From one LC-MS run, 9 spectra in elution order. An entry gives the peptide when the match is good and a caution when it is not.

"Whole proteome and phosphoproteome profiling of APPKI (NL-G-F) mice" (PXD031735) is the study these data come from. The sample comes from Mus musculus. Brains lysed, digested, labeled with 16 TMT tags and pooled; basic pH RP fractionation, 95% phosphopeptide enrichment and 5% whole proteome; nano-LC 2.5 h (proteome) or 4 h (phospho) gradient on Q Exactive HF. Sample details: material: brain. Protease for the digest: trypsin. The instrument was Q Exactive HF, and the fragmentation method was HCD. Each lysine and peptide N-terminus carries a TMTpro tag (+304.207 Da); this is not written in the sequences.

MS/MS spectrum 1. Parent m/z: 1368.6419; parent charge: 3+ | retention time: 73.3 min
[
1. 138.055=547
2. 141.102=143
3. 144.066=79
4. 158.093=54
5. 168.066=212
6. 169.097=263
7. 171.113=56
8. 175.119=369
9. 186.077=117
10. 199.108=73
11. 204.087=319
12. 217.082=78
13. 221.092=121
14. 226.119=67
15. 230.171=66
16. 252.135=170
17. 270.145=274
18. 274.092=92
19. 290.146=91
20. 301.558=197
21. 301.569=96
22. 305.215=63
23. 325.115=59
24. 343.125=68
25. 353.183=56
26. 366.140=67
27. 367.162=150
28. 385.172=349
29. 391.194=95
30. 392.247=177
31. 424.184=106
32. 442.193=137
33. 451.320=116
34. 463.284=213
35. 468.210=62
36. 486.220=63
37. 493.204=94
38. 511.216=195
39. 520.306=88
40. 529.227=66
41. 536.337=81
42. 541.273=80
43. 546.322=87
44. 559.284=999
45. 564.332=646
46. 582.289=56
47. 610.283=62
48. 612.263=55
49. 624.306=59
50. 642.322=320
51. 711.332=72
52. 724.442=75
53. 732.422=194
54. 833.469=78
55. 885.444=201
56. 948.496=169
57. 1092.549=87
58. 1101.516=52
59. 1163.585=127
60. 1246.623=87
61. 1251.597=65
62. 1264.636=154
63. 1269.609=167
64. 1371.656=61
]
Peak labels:
mz,ion
175.119,y1 +R
290.146,y2 +D
391.194,y3 +T
559.284,y5 +PA
392.247,b1 +S
463.284,b2 +A
564.332,b3 +T
732.422,b5 +PA
833.469,b6 +T
948.496,b7 +D
1092.549,b9 +GS
1163.585,b10 +A
1264.636,b11 +T
158.093,y1-NH3
541.273,y5-H2O
642.322,y6-H3PO4
885.444,y9-H3PO4
1101.516,y11-H3PO4
1269.609,y13-H3PO4
546.322,b3-H2O
1246.623,b11-H2O
536.337,a3
141.102,int. PA-CO
169.097,int. PA
171.113,int. TP-CO
199.108,int. TP
217.082,int. TD
252.135,int. ATP-H2O
270.145,int. ATP
385.172,int. PATD
442.193,int. PATDG
529.227,int. PATDGS
305.215,whole tag
Best hit: SATPATDGSATPATDGSVTPATDGSITPATDGSVT[+79.9663]PATDR as its M+2 isotope - highly likely
PTMs: phosphorylation on T35
Share of listed intensity explained: 64%
Species: Mus musculus

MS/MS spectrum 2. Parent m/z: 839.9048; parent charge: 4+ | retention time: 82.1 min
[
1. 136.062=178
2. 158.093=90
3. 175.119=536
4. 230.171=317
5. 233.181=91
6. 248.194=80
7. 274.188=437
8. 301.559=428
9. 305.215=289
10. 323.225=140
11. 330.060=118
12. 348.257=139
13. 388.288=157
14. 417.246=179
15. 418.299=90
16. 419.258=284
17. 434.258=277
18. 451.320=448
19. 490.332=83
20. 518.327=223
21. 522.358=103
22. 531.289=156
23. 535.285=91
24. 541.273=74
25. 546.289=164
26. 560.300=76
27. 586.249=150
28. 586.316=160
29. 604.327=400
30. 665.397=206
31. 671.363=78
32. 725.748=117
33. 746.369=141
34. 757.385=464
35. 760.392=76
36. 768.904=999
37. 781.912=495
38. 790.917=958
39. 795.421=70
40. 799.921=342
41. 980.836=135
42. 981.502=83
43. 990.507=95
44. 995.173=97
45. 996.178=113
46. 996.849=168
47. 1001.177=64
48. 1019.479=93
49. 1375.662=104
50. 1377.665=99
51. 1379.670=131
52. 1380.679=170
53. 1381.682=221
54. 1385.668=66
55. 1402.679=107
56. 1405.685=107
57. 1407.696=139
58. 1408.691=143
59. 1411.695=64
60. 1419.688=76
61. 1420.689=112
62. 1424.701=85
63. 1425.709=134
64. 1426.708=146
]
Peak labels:
mz,ion
175.119,y1 +R
417.246,y3 +LE
546.289,y4 +E
790.917,b13²⁺
158.093,y1-NH3
781.912,b13-H2O²⁺
305.215,whole tag
Best hit: QPEPGAPGGERSLLAAES[+79.9663]AAS[+79.9663]LQGAELER as its M+1 isotope - less likely / QPEPGAPGGERS[+79.9663]LLAAES[+79.9663]AASLQGAELER as its M+1 isotope - less likely / QPEPGAPGGERS[+79.9663]LLAAESAAS[+79.9663]LQGAELER as its M+1 isotope - less likely
Same sequence; the site is what is uncertain.

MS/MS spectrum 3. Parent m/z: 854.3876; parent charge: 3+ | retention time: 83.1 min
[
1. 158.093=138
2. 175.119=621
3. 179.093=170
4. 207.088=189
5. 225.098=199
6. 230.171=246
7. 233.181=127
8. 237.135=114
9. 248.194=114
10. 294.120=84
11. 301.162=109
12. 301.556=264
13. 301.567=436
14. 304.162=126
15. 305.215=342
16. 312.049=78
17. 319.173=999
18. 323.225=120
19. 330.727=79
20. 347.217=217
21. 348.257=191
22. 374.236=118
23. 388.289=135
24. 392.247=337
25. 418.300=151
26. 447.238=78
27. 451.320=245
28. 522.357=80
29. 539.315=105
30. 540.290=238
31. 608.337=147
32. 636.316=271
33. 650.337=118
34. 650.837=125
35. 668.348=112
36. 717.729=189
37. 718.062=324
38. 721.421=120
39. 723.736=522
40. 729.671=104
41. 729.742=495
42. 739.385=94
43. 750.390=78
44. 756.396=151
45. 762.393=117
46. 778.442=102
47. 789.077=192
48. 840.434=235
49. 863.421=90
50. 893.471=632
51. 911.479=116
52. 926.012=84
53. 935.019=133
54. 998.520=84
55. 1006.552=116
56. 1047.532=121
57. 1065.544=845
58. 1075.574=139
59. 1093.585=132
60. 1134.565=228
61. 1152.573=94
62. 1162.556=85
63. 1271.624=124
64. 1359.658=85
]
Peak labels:
mz,ion
175.119,y1 +R
304.162,y2 +E
540.290,y4 +HV
668.348,y5 +Q
739.385,y6 +A
840.434,y7 +T
1065.544,y9 +PQ
392.247,b1 +S
539.315,b2 +F
158.093,y1-NH3
650.337,y5-H2O
1047.532,y9-H2O
1134.565,y10-H3PO4
1271.624,y11-H3PO4
636.316,y11-H3PO4²⁺
608.337,b3-H3PO4
721.421,b4-H3PO4
778.442,b5-H3PO4
893.471,b6-H3PO4
1006.552,b7-H3PO4
1093.585,b8-H3PO4
305.215,whole tag
Best hit: SFS[+79.9663]LGDLSHS[+79.9663]PQTAQHVER as its M+1 isotope - highly likely
PTMs: phosphorylation on S3 and phosphorylation on S10
Share of listed intensity explained: 41%
Species: Mus musculus

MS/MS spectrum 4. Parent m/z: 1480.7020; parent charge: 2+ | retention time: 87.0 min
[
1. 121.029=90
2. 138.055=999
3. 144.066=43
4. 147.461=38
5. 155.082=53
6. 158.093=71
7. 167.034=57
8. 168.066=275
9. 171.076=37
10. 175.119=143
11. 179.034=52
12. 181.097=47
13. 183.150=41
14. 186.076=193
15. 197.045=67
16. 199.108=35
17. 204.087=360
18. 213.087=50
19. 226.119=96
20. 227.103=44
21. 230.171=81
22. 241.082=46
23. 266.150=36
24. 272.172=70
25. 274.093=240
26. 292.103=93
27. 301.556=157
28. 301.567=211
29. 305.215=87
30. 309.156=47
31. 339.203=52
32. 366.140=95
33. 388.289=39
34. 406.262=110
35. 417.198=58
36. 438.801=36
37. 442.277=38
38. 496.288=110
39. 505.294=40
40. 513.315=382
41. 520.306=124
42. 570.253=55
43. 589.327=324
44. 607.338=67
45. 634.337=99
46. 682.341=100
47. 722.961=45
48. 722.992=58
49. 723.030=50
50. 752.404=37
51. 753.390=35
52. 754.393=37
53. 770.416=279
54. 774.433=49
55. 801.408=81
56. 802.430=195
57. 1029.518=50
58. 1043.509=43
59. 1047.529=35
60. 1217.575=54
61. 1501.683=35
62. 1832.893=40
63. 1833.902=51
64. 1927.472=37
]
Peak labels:
mz,ion
175.119,y1 +R
513.315,y4 +PLQ
770.416,y6 +QE
1043.509,y9 +GTD
1217.575,y11 +SS
1832.893,y17
406.262,b1 +T
520.306,b2 +N
158.093,y1-NH3
496.288,y4-NH3
752.404,y6-H2O
753.390,y6-NH3
589.327,b3-H3PO4
801.408,b5-H3PO4
1029.518,b7-H3PO4
339.203,int. PLQ
305.215,whole tag
754.393,y6-NH3 M+1
1833.902,y17 M+1
Best hit: TNS[+79.9663]PDLDSQSLSLSSGTDQEPLQR as its M+1 isotope - about even / TNSPDLDS[+79.9663]QSLSLSSGTDQEPLQR as its M+1 isotope - less likely / TNSPDLDSQS[+79.9663]LSLSSGTDQEPLQR as its M+1 isotope - less likely / TNSPDLDSQSLS[+79.9663]LSSGTDQEPLQR as its M+1 isotope - less likely
Same sequence; the site is what is uncertain.
Species: Mus musculus

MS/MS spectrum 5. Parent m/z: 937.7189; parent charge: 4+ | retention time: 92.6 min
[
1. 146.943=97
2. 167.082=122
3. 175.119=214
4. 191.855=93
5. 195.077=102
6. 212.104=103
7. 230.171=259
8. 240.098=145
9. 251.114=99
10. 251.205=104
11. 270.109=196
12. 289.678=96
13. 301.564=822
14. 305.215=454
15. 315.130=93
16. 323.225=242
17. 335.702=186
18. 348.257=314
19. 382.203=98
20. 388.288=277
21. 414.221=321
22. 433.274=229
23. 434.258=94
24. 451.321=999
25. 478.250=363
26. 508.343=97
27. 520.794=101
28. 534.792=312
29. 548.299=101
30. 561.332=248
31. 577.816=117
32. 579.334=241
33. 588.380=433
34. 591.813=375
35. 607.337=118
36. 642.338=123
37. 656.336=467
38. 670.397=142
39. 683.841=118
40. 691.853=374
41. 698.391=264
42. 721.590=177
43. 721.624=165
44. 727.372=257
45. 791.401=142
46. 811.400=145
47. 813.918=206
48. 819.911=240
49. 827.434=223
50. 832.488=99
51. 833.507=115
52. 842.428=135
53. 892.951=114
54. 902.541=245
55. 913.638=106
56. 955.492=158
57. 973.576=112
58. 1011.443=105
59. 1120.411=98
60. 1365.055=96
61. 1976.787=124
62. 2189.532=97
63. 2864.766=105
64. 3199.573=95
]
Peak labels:
mz,ion
451.321,y1 +K
588.380,y2 +H
902.541,y5 +SQV
973.576,y6 +A
579.334,y8²⁺ +PS
433.274,b1 +Q
561.332,b2 +Q
698.391,b3 +H
827.434,b4 +E
414.221,b4²⁺
955.492,b5 +Q
478.250,b5²⁺
534.792,b6²⁺ +L
591.813,b7²⁺ +N
656.336,b8²⁺ +E
691.853,b9²⁺ +A
727.372,b10²⁺ +A
791.401,b11²⁺ +Q
819.911,b12²⁺ +G
813.918,y13-H3PO4²⁺
842.428,y14-H3PO4²⁺
892.951,y15-H3PO4²⁺
811.400,b12-NH3²⁺
670.397,a3
212.104,int. GPG
270.109,int. PGD
315.130,int. NEA
305.215,whole tag
Best hit: QQHEQLNEAAQGILTGPGDMS[+79.9663]PSASQVHK as its M+1 isotope - highly likely
PTMs: phosphorylation on S21
Share of listed intensity explained: 58%
Species: Mus musculus

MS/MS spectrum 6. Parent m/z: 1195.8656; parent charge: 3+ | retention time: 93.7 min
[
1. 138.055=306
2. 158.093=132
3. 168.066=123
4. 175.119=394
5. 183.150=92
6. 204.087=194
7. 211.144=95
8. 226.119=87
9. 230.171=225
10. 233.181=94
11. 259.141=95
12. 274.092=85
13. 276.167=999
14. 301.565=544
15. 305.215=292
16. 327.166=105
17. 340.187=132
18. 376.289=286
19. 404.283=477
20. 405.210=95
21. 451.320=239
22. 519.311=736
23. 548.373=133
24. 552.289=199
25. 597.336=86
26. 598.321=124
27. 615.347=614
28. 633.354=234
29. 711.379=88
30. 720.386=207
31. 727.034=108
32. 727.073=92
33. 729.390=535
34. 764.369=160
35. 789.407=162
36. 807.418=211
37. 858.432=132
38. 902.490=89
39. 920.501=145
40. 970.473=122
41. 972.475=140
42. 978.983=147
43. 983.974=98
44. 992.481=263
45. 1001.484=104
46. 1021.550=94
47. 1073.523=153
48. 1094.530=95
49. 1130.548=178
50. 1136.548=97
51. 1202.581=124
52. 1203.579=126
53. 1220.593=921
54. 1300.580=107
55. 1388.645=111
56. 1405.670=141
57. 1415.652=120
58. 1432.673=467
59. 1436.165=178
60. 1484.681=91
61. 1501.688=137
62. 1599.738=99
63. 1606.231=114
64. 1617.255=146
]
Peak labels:
mz,ion
175.119,y1 +R
276.167,y2 +T
405.210,y3 +E
615.347,y5 +PL
729.390,y6 +N
858.432,y7 +E
972.475,y8 +N
1073.523,y9 +T
1220.593,y10 +F
1432.673,y12 +PD
404.283,b1 +V
519.311,b2 +D
633.354,b3 +N
720.386,b4 +S
807.418,b5 +S
920.501,b6 +L
1021.550,b7 +T
158.093,y1-NH3
259.141,y2-NH3
597.336,y5-H2O
598.321,y5-NH3
711.379,y6-H2O
1202.581,y10-H2O
1415.652,y12-NH3
1501.688,y13-H3PO4
992.481,y17-H3PO4²⁺
789.407,b5-H2O
902.490,b6-H2O
1405.670,b11-H3PO4
1606.231,b26-H3PO4²⁺
376.289,a1
183.150,int. PL-CO
211.144,int. PL
226.119,int. PQ
327.166,int. PQT
340.187,int. PLE
305.215,whole tag
1203.579,y10-H2O M+1
Best hit: VDNSSLTGES[+79.9663]EPQTRS[+79.9663]PDFTNENPLETR as its M+1 isotope - highly likely / VDNSSLT[+79.9663]GESEPQTRS[+79.9663]PDFTNENPLETR as its M+1 isotope - less likely
Same sequence; the site is what is uncertain.
PTMs: phosphorylation on S10 and phosphorylation on S16
Share of listed intensity explained: 70%
Species: Mus musculus

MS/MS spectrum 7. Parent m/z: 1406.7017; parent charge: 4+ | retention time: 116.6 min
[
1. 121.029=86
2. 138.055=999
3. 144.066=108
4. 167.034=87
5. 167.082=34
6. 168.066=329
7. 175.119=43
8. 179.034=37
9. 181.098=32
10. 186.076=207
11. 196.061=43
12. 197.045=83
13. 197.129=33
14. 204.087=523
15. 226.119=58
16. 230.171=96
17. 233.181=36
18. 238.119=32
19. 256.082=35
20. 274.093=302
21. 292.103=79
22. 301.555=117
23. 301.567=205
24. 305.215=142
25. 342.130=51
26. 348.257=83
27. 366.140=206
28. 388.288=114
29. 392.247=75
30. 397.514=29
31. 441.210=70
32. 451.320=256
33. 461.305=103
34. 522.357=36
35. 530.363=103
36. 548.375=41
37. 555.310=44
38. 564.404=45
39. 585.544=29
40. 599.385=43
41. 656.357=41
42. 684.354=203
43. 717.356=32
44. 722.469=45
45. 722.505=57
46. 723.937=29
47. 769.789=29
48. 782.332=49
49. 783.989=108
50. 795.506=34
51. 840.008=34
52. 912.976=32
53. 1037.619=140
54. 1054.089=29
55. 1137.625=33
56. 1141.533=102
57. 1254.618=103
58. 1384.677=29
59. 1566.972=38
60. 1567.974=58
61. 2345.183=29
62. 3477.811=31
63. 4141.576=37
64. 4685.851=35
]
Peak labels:
mz,ion
451.320,y1 +K
564.404,y2 +I
1037.619,y7
1566.972,y9 +PK
783.989,y9²⁺
392.247,b1 +S
555.310,b2 +Y
684.354,b3 +E
1141.533,b8
1254.618,b9 +I
656.357,a3
305.215,whole tag
1567.974,y9 M+1
Best hit: SYEPSSGEIPQSQPEDPVS[+79.9663]PKPS[+79.9663]PTFM[+15.9949]ELEPKPTTSSIK as its M+2 isotope - less likely / SYEPSSGEIPQS[+79.9663]QPEDPVSPKPS[+79.9663]PTFM[+15.9949]ELEPKPTTSSIK as its M+2 isotope - less likely / SYEPSSGEIPQS[+79.9663]QPEDPVS[+79.9663]PKPSPTFM[+15.9949]ELEPKPTTSSIK as its M+2 isotope - less likely / SYEPSSGEIPQSQPEDPVS[+79.9663]PKPSPT[+79.9663]FM[+15.9949]ELEPKPTTSSIK as its M+2 isotope - less likely
Same sequence; the site is what is uncertain.

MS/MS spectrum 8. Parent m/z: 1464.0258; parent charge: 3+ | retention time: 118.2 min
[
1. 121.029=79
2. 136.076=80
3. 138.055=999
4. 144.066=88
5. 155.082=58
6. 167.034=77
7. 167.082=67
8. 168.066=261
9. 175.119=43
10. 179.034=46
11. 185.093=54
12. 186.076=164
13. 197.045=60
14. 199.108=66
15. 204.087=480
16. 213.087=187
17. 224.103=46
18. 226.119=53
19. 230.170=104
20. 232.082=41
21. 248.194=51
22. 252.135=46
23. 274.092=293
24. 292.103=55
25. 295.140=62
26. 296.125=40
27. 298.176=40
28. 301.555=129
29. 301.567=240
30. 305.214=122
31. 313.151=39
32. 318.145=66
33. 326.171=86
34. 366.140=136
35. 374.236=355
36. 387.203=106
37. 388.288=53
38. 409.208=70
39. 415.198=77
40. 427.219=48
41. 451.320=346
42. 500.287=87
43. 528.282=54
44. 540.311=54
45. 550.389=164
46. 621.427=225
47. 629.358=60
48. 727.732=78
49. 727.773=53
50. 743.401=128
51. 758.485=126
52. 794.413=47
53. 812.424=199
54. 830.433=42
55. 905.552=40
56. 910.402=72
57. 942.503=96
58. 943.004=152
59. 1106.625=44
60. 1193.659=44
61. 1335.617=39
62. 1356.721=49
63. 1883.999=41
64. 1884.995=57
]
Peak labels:
mz,ion
451.320,y1 +K
550.389,y2 +V
621.427,y3 +A
758.485,y4 +H
905.552,y5 +F
1106.625,y7 +SN
1193.659,y8 +S
1356.721,y9 +Y
1883.999,y14
942.503,y14²⁺
629.358,b4-H3PO4
743.401,b5-H3PO4
830.433,b6-H3PO4
910.402,b6-H2O
252.135,int. PPG
295.140,int. SPQ-H2O
313.151,int. SPQ
318.145,int. PGY
326.171,int. PDI
415.198,int. PPGY
427.219,int. TPDI
528.282,int. PPGYI
136.076,Y immonium
305.214,whole tag
943.004,y14²⁺ M+1
1884.995,y14 M+1
Best hit: S[+79.9663]PSANSPQSSAVS[+79.9663]PTPDITSEPPGYIYSSNFHAVK as its M+2 isotope - less likely / S[+79.9663]PSANSPQSSAVSPT[+79.9663]PDITSEPPGYIYSSNFHAVK as its M+2 isotope - less likely / S[+79.9663]PSANSPQSS[+79.9663]AVSPTPDITSEPPGYIYSSNFHAVK as its M+2 isotope - less likely / S[+79.9663]PSANSPQS[+79.9663]SAVSPTPDITSEPPGYIYSSNFHAVK as its M+2 isotope - less likely
Same sequence; the site is what is uncertain.

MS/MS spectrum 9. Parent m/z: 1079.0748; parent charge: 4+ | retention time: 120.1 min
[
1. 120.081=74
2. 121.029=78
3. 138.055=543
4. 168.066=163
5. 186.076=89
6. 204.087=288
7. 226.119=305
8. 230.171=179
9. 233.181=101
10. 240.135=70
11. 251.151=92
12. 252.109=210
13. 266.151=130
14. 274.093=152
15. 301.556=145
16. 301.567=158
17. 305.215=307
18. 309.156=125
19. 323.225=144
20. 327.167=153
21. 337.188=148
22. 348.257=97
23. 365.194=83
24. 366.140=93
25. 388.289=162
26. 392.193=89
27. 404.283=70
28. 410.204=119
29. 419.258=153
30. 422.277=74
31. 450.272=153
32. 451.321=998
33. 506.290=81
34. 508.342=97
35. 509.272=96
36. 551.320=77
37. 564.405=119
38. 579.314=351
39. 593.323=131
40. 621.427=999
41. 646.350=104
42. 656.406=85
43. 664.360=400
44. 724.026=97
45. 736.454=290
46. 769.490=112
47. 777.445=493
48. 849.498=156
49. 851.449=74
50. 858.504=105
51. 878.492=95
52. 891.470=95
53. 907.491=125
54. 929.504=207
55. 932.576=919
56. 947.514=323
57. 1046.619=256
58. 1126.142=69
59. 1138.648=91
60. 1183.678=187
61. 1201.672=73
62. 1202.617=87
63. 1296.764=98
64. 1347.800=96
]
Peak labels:
mz,ion
451.321,y1 +K
564.405,y2 +I
621.427,y3 +G
736.454,y4 +D
932.576,y6 +PV
1046.619,y7 +N
1183.678,y8 +H
1296.764,y9 +I
419.258,b1 +N
506.290,b2 +S
593.323,b3 +S
664.360,b4 +A
777.445,b5 +I
878.492,b6 +T
646.350,b4-H2O
947.514,b7-H3PO4
907.491,b12-H3PO4²⁺
226.119,int. PQ
240.135,int. PAA
251.151,int. IH
252.109,int. HN
266.151,int. PPA
309.156,int. PQT-H2O
327.167,int. PQT
337.188,int. PPAA
365.194,int. IHN
450.272,int. PPAAL
579.314,int. PPAALE
305.215,whole tag
Best hit: NSSAITS[+79.9663]PKGS[+79.9663]LPPAALEPQTTVIHNPVDGIK as its M+1 isotope - highly likely / NSSAITS[+79.9663]PKGSLPPAALEPQT[+79.9663]TVIHNPVDGIK as its M+1 isotope - less likely / NSSAITS[+79.9663]PKGSLPPAALEPQTT[+79.9663]VIHNPVDGIK as its M+1 isotope - less likely
Same sequence; the site is what is uncertain.
PTMs: phosphorylation on S7 and phosphorylation on S11
Share of listed intensity explained: 64%
Species: Mus musculus